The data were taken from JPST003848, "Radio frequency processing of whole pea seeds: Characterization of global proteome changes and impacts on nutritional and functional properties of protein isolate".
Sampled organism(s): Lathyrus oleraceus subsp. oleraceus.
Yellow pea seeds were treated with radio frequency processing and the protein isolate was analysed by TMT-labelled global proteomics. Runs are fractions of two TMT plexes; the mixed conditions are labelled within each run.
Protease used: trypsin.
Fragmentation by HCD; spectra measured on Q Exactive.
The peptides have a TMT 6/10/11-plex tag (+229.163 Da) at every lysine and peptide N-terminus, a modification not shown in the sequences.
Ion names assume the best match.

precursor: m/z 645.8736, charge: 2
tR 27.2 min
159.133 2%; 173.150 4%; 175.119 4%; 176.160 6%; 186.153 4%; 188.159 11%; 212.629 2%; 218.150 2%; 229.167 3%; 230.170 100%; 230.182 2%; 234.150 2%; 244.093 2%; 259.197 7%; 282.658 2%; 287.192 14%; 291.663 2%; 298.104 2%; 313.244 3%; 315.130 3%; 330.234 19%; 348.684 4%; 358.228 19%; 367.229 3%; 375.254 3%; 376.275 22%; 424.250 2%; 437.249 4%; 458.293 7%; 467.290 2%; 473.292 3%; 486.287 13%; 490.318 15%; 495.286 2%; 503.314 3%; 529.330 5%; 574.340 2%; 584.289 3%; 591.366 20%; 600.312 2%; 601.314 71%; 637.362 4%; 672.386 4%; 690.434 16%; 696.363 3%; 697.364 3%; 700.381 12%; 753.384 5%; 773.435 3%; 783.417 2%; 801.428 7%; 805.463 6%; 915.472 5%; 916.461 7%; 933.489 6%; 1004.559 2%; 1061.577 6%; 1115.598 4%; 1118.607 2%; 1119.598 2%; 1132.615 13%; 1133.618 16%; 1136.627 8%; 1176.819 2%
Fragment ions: intact tag 230.17, b4 601.31, y1 376.28, y3 591.37, b2 358.23, a2 330.23, y4 690.43, y2 490.32, b1 287.19, b3 486.29, b5 700.38, a3 458.29, a1 259.20, b6 801.43, y5 805.46, b7 915.47, a5 672.39, precursor-NH3 2+ 637.36, y2-NH3 473.29, a6 773.44, AQD internal 315.13, b4-NH3 584.29, QD internal 244.09, b6-H2O 783.42, y7 1004.56, y3-NH3 574.34
Leading candidate: GAQDVTNK, probability 0.99
Modified residues: only the fixed ones; Chemical formula: C49[13C]8H97N13[15N]2O18; Calculated mass: 1289.7345 Da; Mass error: -1.4 ppm; Cleavages seen: 7 of 7; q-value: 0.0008; From protein: Late embryogenesis abundant protein ECP63-like domain-containing protein (KIW84_031478, A0A9D4XRX4); Protein positions: 201-208; Species: Pisum sativum
Further peaks fit a co-eluting peptide: HGASGGGIGNTTQEYVR (3+), giving y1 175.12, b2 424.25, y3 437.25, b3 495.29, b6 696.36, b7 753.38